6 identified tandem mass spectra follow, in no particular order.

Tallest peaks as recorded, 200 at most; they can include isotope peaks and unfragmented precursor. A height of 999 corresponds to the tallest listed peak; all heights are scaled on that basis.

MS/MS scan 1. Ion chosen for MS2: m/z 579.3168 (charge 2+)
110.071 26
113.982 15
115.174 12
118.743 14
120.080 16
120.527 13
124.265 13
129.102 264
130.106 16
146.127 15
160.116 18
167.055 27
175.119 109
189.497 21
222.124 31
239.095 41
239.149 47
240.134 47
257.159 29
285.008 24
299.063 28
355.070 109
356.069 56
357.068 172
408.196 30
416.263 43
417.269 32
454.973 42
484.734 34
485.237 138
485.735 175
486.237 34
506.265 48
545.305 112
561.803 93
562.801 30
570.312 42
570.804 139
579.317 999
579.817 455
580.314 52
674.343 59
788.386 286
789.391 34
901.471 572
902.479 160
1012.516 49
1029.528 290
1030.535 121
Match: KQLNEELQR (very strong)
Explained peaks: y1 (175.119), b2-H2O (239.149), b2-NH3 (240.134), b2 (257.159), y3 (416.263), int QLNE (485.237), int QLNE+i (486.237), y8-H2O²⁺ (506.265), y4 (545.305), p-H2O²⁺ (570.312), p-NH3²⁺ (570.804), p²⁺ (579.317), p²⁺+i (579.817), p²⁺+2i (580.314), y5 (674.343), y6 (788.386), y6+i (789.391), y7 (901.471), y7+i (902.479), y8-NH3 (1012.516), y8 (1029.528), y8+i (1030.535)

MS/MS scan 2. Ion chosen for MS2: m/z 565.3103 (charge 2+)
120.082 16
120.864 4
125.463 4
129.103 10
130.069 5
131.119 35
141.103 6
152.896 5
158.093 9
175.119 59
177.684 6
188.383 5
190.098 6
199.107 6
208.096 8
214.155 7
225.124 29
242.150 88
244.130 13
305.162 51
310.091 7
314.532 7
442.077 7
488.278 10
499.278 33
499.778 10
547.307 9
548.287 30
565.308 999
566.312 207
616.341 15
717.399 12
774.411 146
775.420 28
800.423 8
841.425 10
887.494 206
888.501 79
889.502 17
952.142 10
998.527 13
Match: IQIGTQAIER isolated at M+1 (strong)
Explained peaks: y1-NH3 (158.093), y1 (175.119), a2 (214.155), b2-NH3 (225.124), b2 (242.150), y4 (488.278), y9-H2O²⁺ (499.278), y9-H2O²⁺+i (499.778), y5 (616.341), y7 (774.411), y7+i (775.420), y8 (887.494), y8+i (888.501), y8+2i (889.502), y9-NH3 (998.527)

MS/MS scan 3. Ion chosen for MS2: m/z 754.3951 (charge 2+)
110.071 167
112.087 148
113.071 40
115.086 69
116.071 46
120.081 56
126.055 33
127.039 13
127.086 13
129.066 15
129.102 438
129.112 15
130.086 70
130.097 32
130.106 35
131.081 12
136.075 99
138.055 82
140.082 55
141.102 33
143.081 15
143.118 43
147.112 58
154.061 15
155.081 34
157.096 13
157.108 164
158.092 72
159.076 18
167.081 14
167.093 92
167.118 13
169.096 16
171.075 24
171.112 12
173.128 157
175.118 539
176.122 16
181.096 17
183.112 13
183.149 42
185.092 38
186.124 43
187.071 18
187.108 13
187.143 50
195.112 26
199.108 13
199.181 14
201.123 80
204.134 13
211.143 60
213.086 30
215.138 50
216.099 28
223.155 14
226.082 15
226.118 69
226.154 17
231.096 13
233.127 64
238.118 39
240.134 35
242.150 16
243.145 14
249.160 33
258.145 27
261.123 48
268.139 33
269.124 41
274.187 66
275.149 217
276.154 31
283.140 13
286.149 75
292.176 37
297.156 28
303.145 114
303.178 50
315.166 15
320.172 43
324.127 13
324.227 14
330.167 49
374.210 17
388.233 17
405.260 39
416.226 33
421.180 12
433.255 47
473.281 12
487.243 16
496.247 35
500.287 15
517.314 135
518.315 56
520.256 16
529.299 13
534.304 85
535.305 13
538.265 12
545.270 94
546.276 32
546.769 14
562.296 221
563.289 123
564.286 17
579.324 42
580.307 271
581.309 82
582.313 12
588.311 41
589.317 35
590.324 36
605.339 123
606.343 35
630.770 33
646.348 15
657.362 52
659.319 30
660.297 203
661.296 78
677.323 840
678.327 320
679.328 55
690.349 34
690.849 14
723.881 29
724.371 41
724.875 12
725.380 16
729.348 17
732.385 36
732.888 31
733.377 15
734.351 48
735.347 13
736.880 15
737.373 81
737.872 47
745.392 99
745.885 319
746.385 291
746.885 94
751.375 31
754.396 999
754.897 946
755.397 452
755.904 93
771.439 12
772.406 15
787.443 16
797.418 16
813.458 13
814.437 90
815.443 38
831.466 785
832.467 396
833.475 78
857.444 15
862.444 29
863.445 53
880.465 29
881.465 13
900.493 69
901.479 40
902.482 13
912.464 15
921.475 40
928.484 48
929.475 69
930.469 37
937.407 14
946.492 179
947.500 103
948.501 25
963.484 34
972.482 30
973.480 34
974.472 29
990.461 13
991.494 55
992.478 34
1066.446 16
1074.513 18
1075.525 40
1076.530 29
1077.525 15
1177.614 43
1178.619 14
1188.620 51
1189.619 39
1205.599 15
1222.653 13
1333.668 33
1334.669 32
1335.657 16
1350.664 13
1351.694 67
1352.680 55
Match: RYLEN[Deamidated]GKETLQR (very strong)
Explained peaks: immonium R-NH3 (112.087), a1 (129.112), immonium Y (136.075), y1-H2O (157.108), y1-NH3 (158.092), y1 (175.118), y1+i (176.122), int GK (186.124), int TL-CO (187.143), int ET-H2O (213.086), int TL (215.138), int ET (231.096), int KE-H2O (240.134), int LQ (242.150), int KE (258.145), y2-NH3 (286.149), a2 (292.176), int GKE-H2O (297.156), b2-NH3 (303.145), y2 (303.178), int GKE (315.166), b2 (320.172), a3 (405.260), b3-NH3 (416.226), b3 (433.255), b8-H2O²⁺ (487.243), b8²⁺ (496.247), y4-NH3 (500.287), y4 (517.314), y4+i (518.315), a4 (534.304), a4+i (535.305), y9²⁺ (538.265), b4-NH3 (545.270), b4-NH3+i (546.276), b9²⁺ (546.769), b4 (562.296), y5 (646.348), b5-H2O (659.319), b5-NH3 (660.297), b5-NH3+i (661.296), b5 (677.323), b5+i (678.327), b5+2i (679.328), b6 (734.351), p-H2O²⁺ (745.392), p-NH3²⁺ (745.885), p-NH3²⁺+i (746.385), p-NH3²⁺+2i (746.885), p²⁺ (754.396), p²⁺+i (754.897), p²⁺+2i (755.397), p²⁺+3i (755.904), y7-H2O (813.458), y7-NH3 (814.437), y7-NH3+i (815.443), y7 (831.466), y7+i (832.467), y7+2i (833.475), b7 (862.444), y8-H2O (928.484), y8-NH3 (929.475), y8 (946.492), y8+i (947.500), y8+2i (948.501), a8 (963.484), b8-H2O (973.480), b8 (991.494), b9-H2O (1074.513), y9 (1075.525), y9+i (1076.530), y9+2i (1077.525), a10 (1177.614), a10+i (1178.619), y10 (1188.620), y10+i (1189.619), b10 (1205.599), b11 (1333.668), b11+i (1334.669), y11 (1351.694)

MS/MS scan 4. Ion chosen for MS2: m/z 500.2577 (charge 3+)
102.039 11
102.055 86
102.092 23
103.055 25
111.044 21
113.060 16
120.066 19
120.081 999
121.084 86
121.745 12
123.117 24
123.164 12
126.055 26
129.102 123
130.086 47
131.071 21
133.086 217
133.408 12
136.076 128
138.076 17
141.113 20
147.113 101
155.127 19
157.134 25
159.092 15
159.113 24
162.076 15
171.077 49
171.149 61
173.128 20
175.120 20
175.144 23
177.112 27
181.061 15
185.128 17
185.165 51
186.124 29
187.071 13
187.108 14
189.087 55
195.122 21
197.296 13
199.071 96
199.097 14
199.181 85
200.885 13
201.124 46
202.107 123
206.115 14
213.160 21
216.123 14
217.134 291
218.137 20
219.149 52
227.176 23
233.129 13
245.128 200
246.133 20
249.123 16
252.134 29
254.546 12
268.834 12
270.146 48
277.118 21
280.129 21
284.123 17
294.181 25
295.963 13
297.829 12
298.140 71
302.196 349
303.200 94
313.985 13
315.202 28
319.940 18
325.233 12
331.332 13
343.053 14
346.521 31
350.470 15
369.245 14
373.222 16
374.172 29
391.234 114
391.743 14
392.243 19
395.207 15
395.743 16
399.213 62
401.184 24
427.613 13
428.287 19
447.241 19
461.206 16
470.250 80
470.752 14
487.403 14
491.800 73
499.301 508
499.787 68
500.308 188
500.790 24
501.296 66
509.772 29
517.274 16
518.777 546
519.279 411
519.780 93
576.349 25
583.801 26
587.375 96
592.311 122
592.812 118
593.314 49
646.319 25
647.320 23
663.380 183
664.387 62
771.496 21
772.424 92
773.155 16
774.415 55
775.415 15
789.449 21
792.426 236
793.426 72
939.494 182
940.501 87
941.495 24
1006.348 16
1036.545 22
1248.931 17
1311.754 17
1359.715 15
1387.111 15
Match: Q[Deamidated]SVFPFESGKPFK (very strong)
Explained peaks: a1 (102.055), immonium F (120.081), immonium F+i (121.084), y1-H2O (129.102), y1-NH3 (130.086), y1 (147.113), int SV-CO (159.113), int GK (186.124), int SV (187.108), a2 (189.087), b2-H2O (199.071), int FP-CO (217.134), int FP-CO+i (218.137), int FP (245.128), int FP+i (246.133), int FE-CO (249.123), int FE (277.118), y2 (294.181), b3-H2O (298.140), y3-H2O (373.222), int PFE (374.172), y3 (391.234), y10³⁺ (395.207), int PFES (461.206), y8²⁺ (470.250), y8²⁺+i (470.752), y9-H2O²⁺ (509.772), y9²⁺ (518.777), y9²⁺+i (519.279), y9²⁺+2i (519.780), y5 (576.349), y10-NH3²⁺ (583.801), y10²⁺ (592.311), y10²⁺+i (592.812), y10²⁺+2i (593.314), int PFESGK (646.319), y6 (663.380), y6+i (664.387), y7-H2O (774.415), y7-H2O+i (775.415), y7 (792.426), y7+i (793.426), y8 (939.494), y8+i (940.501), y9 (1036.545)

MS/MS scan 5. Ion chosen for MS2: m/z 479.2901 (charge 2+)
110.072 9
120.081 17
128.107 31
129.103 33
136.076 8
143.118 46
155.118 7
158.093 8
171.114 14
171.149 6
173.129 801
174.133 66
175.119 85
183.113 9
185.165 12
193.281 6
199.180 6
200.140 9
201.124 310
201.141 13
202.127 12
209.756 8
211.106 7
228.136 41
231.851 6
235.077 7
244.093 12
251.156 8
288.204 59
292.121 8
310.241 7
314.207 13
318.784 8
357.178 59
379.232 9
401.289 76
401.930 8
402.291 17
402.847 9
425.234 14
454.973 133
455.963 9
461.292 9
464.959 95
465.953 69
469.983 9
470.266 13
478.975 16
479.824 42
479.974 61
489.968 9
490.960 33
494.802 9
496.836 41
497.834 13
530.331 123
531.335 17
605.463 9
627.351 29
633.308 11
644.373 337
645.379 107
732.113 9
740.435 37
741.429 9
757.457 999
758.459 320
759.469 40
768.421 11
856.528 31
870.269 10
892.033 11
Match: TVLNQ[Deamidated]ILR (very strong)
Explained peaks: y1-NH3 (158.093), a2 (173.129), a2+i (174.133), y1 (175.119), b2-H2O (183.113), int LN-CO (200.140), b2 (201.124), b2+i (202.127), int LN (228.136), int NQ[Deamidated] (244.093), y2 (288.204), b3 (314.207), int LNQ[Deamidated] (357.178), y6²⁺ (379.232), y3 (401.289), y3+i (402.291), y4 (530.331), y4+i (531.335), y5-NH3 (627.351), y5 (644.373), y5+i (645.379), y6-NH3 (740.435), y6 (757.457), y6+i (758.459), y6+2i (759.469), y7 (856.528)

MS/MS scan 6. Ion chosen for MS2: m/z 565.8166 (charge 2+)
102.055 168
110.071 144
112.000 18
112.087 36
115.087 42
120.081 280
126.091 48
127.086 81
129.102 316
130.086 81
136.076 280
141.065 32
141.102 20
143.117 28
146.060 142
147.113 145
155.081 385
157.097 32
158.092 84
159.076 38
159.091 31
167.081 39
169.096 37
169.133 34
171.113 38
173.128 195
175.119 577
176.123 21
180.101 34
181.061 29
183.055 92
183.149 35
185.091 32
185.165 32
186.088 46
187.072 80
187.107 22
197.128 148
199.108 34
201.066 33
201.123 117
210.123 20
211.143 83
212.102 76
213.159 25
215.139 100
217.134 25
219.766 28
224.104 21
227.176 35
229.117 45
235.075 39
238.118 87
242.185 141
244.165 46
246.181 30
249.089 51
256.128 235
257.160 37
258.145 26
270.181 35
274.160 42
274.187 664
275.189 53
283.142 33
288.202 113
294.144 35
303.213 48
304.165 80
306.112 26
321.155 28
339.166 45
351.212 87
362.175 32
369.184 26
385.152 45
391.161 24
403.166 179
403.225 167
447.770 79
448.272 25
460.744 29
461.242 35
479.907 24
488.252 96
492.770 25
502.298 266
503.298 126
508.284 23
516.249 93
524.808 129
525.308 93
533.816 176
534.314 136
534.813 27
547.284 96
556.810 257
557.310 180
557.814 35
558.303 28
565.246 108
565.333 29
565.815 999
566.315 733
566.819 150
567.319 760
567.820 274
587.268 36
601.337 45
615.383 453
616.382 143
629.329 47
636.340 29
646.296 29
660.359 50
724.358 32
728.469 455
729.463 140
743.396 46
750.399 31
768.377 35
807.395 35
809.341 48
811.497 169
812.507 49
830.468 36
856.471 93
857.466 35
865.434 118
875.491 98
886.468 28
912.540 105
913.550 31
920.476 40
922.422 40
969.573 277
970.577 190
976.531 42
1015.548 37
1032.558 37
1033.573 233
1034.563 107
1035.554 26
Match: PGTM[Oxidation]LLVEVR (very strong)
Explained peaks: immonium E (102.055), immonium R-NH3 (112.087), a2 (127.086), int GT-H2O (141.065), b2 (155.081), y1-NH3 (158.092), int GT (159.076), y1 (175.119), y1+i (176.123), int LV-CO (185.165), int VE-CO (201.123), int LV (213.159), int LL (227.176), int VE (229.117), b3-H2O (238.118), int TM[Oxidation] (249.089), b3 (256.128), y2-NH3 (257.160), y2 (274.187), y2+i (275.189), int GTM[Oxidation] (306.112), b4-CH4SO (339.166), int TM[Oxidation]L (362.175), b4-H2O (385.152), b4 (403.166), y3 (403.225), a5 (488.252), y4 (502.298), y4+i (503.298), y9-H2O²⁺ (508.284), b5 (516.249), p-CH4SO²⁺ (533.816), p-CH4SO²⁺+i (534.314), p-CH4SO²⁺+2i (534.813), p-H2O²⁺ (556.810), p-H2O²⁺+i (557.310), p-H2O²⁺+2i (557.814), b6-CH4SO (565.333), p²⁺ (565.815), p²⁺+i (566.315), p²⁺+2i (566.819), a6 (601.337), y5 (615.383), y5+i (616.382), b6 (629.329), y6 (728.469), y7-CH4SO (811.497), y7-CH4SO+i (812.507), y7 (875.491), y9-CH4SO (969.573), y9-CH4SO+i (970.577), y9-H2O (1015.548), y9 (1033.573)

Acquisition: The specimen is from Homo sapiens. The peptides result from digestion with trypsin. Fragmentation = HCD.